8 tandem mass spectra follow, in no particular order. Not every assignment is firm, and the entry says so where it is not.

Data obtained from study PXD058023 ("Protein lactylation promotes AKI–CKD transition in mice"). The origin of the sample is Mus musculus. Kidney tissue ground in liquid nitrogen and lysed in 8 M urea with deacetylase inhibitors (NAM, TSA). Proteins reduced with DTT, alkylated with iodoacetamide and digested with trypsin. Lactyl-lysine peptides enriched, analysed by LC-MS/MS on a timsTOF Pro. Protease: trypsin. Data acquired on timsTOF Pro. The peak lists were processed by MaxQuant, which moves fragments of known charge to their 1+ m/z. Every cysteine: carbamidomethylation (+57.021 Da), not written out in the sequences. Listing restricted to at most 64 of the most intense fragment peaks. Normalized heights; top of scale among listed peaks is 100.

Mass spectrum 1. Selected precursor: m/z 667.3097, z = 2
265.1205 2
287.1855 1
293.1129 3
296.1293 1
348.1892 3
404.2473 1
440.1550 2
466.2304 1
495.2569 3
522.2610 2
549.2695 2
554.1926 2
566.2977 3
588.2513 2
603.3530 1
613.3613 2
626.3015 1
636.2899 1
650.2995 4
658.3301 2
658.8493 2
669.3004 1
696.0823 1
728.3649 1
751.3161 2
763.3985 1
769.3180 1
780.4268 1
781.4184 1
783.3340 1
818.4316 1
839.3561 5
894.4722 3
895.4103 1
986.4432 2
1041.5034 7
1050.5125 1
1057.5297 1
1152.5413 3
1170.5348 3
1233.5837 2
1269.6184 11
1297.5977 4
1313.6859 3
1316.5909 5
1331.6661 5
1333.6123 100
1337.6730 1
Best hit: YEM(+15.99)NK(+86.04)AFSNK 0.90
Share of listed intensity explained: 68%; Source protein: Complement C3 (C3, P01027); Observed mass: 1332.605 Da
Annotated peaks:
348.1892,y3
495.2569,y4
566.2977,y5
780.4268,y6
894.4722,y7
1041.5034,y8
1170.5348,y9
293.1129,b2
440.1550,b3
554.1926,b4
839.3561,b6
986.4432,b7
549.2695,y5-NH3
763.3985,y6-NH3
1152.5413,y9-H2O
265.1205,a2
1333.6123,p

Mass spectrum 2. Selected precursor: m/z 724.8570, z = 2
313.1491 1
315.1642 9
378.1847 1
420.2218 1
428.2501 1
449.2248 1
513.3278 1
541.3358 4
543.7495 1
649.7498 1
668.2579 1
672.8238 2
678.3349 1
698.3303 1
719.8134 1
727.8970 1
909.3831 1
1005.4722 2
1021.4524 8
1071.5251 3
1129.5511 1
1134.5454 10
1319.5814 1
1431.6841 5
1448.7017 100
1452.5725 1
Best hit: NK(+72.02)LIENTDAACK 0.40
Observed mass: 1447.699 Da
Annotated peaks:
378.1847,y3
449.2248,y4
1021.4524,y9
1134.5454,y10
315.1642,b2
428.2501,b3
541.3358,b4
1071.5251,b9
1448.7017,p

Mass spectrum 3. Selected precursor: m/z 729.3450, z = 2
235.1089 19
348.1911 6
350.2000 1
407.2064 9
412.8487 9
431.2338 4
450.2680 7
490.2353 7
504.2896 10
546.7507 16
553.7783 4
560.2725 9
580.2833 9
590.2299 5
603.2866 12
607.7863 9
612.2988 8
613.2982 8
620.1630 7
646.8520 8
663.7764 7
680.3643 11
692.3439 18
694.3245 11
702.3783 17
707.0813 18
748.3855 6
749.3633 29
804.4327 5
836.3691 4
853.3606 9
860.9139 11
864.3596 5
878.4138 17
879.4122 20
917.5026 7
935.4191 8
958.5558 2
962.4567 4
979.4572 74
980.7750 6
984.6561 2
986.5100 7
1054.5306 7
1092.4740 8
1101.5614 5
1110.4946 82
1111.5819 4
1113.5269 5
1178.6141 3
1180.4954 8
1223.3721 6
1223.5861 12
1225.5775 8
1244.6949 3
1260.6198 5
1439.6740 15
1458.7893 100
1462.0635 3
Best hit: AYLMTEGSDEK(+86.04)K 0.70; alternatively AYLMTEGSDEKK(+86.04) 0.15
The peaks do not settle the modification site.
Source protein: Mitofusin-1 (Mfn1, Q811U4); Observed mass: 1456.675 Da
Annotated peaks (best match):
692.3439,y5
749.3633,y6
878.4138,y7
979.4572,y8
490.2353,y8^2+
1110.4946,y9
1223.5861,y10
612.2988,y10^2+
235.1089,b2
348.1911,b3
580.2833,b5
853.3606,b8
1092.4740,y9-H2O
546.7507,y9-H2O^2+
603.2866,y10-H2O^2+

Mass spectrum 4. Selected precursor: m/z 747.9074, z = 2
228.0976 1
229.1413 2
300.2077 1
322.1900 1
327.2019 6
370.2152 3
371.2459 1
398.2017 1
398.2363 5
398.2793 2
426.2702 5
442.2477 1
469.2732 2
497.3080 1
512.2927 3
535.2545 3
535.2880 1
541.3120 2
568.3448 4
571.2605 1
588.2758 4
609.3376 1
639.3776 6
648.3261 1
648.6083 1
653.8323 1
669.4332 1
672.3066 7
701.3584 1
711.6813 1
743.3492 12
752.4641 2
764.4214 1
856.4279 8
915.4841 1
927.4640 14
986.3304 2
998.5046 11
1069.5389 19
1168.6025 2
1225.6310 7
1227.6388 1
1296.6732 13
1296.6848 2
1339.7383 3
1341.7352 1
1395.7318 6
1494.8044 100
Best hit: VVAGVATALGHK(+72.02)YH 0.60; alternatively VVAGVAATLGHK(+72.02)YH 0.25
Two adjacent residues could be the other way round.
Observed mass: 1493.800 Da
Annotated peaks (best match):
998.5046,y8
1069.5389,y9
1168.6025,y10
1225.6310,y11
1296.6732,y12
1395.7318,y13
327.2019,b4
426.2702,b5
497.3080,b6
1339.7383,b13
1494.8044,p

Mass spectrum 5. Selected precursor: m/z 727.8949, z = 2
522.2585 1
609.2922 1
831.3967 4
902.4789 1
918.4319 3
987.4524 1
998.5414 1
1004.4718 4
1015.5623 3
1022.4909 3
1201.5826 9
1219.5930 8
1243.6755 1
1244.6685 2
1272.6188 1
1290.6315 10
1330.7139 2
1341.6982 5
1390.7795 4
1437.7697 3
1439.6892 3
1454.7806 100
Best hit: unidentified
Observed mass: 1453.775 Da

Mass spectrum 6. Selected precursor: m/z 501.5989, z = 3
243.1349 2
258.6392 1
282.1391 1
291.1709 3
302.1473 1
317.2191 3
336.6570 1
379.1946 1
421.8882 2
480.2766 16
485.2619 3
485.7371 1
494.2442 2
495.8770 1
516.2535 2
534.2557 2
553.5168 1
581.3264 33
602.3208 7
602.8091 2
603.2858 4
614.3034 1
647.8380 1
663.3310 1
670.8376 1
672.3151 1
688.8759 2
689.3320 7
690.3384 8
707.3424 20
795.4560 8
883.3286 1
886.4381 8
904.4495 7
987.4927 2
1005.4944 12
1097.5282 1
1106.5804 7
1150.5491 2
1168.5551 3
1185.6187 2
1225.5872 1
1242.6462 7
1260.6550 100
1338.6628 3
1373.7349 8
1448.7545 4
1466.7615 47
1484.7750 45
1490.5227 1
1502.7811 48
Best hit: ELGPHSSK(+86.04)TYGIK 0.90
Share of listed intensity explained: 62%; Source protein: Calpain-1 catalytic subunit (Capn1, O35350); Observed mass: 1501.775 Da
Annotated peaks:
317.2191,y3
480.2766,y4
581.3264,y5
291.1709,y5^2+
795.4560,y6
485.2619,y8^2+
1106.5804,y9
602.3208,y10^2+
1260.6550,y11
1373.7349,y12
243.1349,b2
1185.6187,y10-H2O
1242.6462,y11-H2O
379.1946,b4-H2O
516.2535,b5-H2O
603.2858,b6-H2O
302.1473,b6-H2O^2+
904.4495,b8-H2O
1005.4944,b9-H2O
1168.5551,b10-H2O
1225.5872,b11-H2O
1338.6628,b12-H2O
1502.7811,p

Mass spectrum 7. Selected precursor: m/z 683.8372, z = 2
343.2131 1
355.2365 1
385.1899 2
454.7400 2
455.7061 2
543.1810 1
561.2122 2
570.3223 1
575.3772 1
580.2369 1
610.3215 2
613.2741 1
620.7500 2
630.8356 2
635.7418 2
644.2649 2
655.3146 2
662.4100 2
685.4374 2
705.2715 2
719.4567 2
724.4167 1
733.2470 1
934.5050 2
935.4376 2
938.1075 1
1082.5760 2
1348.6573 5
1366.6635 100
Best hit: M(+15.99)HFESGSTLK(+86.04)K 0.30; alternatively M(+15.99)HFESGSTLKK(+86.04) 0.10
The peaks do not settle the modification site.
Observed mass: 1365.660 Da
Annotated peaks (best match):
575.3772,y4
662.4100,y5
1082.5760,y9
610.3215,y10^2+
561.2122,b4
705.2715,b6
1366.6635,p

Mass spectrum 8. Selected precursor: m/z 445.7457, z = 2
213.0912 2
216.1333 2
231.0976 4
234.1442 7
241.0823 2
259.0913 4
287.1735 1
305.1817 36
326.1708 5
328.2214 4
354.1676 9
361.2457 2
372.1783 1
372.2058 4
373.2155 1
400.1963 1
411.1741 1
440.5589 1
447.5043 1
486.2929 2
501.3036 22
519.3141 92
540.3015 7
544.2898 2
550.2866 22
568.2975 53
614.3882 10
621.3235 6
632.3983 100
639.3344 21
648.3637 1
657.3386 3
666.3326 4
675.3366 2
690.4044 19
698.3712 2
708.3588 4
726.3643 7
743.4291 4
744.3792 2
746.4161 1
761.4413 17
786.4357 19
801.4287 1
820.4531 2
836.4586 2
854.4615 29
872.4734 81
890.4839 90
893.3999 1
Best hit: EEIK(+86.04)ASK 0.90
Share of listed intensity explained: 69%; Source protein: Probable D-lactate dehydrogenase, mitochondrial (Ldhd, Q7TNG8); Observed mass: 889.477 Da
Annotated peaks:
234.1442,y2
305.1817,y3
519.3141,y4
632.3983,y5
761.4413,y6
259.0913,b2
372.1783,b3
657.3386,b5
744.3792,b6
216.1333,y2-H2O
287.1735,y3-H2O
501.3036,y4-H2O
614.3882,y5-H2O
743.4291,y6-H2O
241.0823,b2-H2O
354.1676,b3-H2O
568.2975,b4-H2O
639.3344,b5-H2O
726.3643,b6-H2O
231.0976,a2
890.4839,p
328.2214,int(IK(+86.04))
486.2929,int(IK(+86.04)AS)